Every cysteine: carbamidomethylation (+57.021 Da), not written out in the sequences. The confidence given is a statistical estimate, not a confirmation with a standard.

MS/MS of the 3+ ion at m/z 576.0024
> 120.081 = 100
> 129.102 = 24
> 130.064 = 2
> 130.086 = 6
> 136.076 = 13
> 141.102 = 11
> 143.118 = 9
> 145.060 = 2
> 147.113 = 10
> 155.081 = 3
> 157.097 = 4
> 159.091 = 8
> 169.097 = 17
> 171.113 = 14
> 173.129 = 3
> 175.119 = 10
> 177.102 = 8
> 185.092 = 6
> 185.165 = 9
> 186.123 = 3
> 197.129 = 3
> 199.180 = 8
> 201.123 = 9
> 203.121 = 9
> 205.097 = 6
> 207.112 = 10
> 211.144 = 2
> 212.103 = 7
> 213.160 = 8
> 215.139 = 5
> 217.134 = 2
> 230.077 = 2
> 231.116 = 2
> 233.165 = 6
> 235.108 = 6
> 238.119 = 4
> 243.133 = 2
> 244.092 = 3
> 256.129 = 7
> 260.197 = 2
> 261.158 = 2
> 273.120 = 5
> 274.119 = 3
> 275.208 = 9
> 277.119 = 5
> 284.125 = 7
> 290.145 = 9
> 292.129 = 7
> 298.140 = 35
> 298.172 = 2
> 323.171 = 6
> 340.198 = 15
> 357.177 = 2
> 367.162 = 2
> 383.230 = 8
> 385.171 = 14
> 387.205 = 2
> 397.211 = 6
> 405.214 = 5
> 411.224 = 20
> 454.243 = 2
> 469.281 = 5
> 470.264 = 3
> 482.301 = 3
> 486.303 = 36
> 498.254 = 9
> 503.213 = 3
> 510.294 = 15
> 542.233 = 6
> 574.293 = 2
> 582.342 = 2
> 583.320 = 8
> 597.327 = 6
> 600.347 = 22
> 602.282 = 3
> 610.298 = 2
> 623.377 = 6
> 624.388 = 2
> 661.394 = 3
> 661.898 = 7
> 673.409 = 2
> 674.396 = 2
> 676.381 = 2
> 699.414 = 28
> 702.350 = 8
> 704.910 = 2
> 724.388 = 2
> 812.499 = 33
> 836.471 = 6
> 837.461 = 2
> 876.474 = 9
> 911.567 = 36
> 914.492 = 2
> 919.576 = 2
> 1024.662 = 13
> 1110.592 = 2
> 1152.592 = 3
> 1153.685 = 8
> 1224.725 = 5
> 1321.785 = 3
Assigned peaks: F immonium 120.081 | y8 911.567 | y4 486.303 | int PAE 298.140 | y7 812.499 | y6 699.414 | y1-H2O 129.102 | y5 600.347 | int PAEI 411.224 | int PA 169.097 | int PNK 340.198 | int PAEIV 510.294 | int SPAE 385.171 | b2 171.113 | y9 1024.662 | int PA-CO 141.102 | y1 147.113 | int FS-CO 207.112 | y2 275.208 | a2 143.118 | int IV-CO 185.165 | y5-NH3 583.320 | b7 702.350 | int IV 213.160 | y10 1153.685 | int GF-CO 177.102 | int NP 212.103 | int SPA 256.129 | int GFS 292.129 | y1-NH3 130.086 | int PAEIVI 623.377 | int SP 185.092 | int GF 205.097 | int FS 235.108 | int EI-CO 215.139 | y11 1224.725 | y4-NH3 469.281 | b4 405.214 | int SP-CO 157.097 | int SPA-H2O 238.119 | y12 1321.785 | y12++ 661.394 | int GFS-H2O 274.119 | b4-H2O 387.205 | b9 914.492 | int NPNK 454.243 | int EI 243.133 | y13++ 704.910
Call: LGFSPAEIVIVNPNKK (99%)
Modifications: none
Formula: C80H132N20O22
Share of listed intensity explained: 74%
Cleavages seen: 13 of 15
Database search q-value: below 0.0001
Species: Glycine max

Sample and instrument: The sample comes from Glycine max. Sample conditions: material: leaf; setting: growth chamber, vermiculite; time: 28 days after planting. The digest was prepared with trypsin. Analysis was carried out on Q Exactive HF.